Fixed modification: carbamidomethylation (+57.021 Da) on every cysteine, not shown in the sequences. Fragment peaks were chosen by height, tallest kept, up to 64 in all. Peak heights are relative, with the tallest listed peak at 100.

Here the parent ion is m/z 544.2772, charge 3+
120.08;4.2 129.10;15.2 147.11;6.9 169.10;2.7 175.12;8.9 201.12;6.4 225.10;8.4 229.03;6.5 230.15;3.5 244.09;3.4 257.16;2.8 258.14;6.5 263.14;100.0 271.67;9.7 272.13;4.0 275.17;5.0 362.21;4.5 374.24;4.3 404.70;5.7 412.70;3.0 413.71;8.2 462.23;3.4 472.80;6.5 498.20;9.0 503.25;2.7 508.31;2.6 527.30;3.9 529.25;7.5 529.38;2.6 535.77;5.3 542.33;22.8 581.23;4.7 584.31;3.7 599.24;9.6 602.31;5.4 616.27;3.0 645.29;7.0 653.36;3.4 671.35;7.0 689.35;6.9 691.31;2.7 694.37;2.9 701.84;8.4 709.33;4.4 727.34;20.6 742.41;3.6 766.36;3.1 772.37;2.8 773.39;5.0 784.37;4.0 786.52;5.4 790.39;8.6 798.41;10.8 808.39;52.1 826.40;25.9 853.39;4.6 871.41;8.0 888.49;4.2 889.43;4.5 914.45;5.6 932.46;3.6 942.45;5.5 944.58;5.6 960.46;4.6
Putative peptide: ENFRPASSAEPAVQK, firm, 99%
Formula: C70H111N21O24
Calculated monoisotopic mass: 1629.8111 Da
Backbone bonds with an ion: 7 of 14
Protein's organism: Homo sapiens
Stretches of unproven order: E1-N2, F3-S8, P11-A12
Interpreted peaks:
- 120.08: immonium F
- 129.10: y_1-18
- 147.11: y_1
- 244.09: b_2
- 257.16: y_2-18
- 258.14: y_2-17
- 271.67: y_5(2+)
- 275.17: y_2
- 374.24: y_3
- 529.25: b_4-18
- 542.33: y_5
- 653.36: y_6-18
- 694.37: y_13(2+)
- 742.41: y_7
- 784.37: b_7-18
- 871.41: b_8-18
- 889.43: b_8
- 932.46: a_9
- 942.45: b_9-18
- 960.46: b_9

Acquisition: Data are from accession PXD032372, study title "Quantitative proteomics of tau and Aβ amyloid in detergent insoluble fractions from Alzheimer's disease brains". Taxonomy: Homo sapiens. The proteins had been digested by trypsin. Mass spectrometer: Orbitrap Eclipse. Fragmentation method: HCD.